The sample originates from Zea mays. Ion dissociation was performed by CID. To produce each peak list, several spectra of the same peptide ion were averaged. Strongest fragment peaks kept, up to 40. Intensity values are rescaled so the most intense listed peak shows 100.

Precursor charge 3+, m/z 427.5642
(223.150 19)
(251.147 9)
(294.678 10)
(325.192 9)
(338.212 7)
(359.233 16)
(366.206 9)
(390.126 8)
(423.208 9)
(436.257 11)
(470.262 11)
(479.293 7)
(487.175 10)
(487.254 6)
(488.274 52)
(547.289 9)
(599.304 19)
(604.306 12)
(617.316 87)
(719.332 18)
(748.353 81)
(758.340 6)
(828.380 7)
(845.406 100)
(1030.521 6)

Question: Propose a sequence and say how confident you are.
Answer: HIGKPMEEIAR (confident)

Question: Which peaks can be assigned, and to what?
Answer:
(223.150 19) [a2]
(251.147 9) [b2]
(294.678 10) [unknown]
(325.192 9) [unknown]
(338.212 7) [unknown]
(359.233 16) [y3]
(366.206 9) [unknown]
(390.126 8) [internal-MEE]
(423.208 9) [y7²⁺]
(436.257 11) [b4]
(470.262 11) [y4-H2O]
(479.293 7) [unknown]
(487.175 10) [internal-PMEE]
(487.254 6) [y8²⁺]
(488.274 52) [y4]
(547.289 9) [unknown]
(599.304 19) [y5-H2O]
(604.306 12) [unknown]
(617.316 87) [y5]
(719.332 18) [unknown]
(748.353 81) [y6]
(758.340 6) [unknown]
(828.380 7) [y7-NH3]
(845.406 100) [y7]
(1030.521 6) [y9]

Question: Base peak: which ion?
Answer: That peak, m/z 845.406, is y7: the last 7 residues (PMEEIAR), charge 1+.

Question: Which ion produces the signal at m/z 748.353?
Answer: For m/z 748.353, the assignment is y6: the last 6 residues (MEEIAR), charge 1+.

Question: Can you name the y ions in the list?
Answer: y3, y4, y5, y6, y7, y8 and y9.

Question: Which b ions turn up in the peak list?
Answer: b2 and b4.